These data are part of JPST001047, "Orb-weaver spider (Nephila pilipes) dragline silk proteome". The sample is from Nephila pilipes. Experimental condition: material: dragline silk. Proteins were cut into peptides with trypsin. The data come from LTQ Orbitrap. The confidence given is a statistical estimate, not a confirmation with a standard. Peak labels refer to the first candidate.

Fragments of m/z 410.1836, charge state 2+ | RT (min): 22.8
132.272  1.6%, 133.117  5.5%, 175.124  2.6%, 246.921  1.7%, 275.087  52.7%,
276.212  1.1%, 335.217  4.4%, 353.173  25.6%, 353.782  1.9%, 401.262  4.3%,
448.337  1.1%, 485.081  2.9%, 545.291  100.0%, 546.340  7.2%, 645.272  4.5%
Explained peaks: {"y1": 175.124, "b3": 275.087, "y5²⁺": 353.173, "y4": 545.291, "b6": 645.272}
Candidate sequences:
1) GGC[Carbamidomethyl]PIC[Carbamidomethyl]R | 90%
Modified residues: carbamidomethylation on C3 and carbamidomethylation on C6
Formula: C31H54N12O10S2
Bond coverage: 3 of 6
Measured neutral mass: 818.353 Da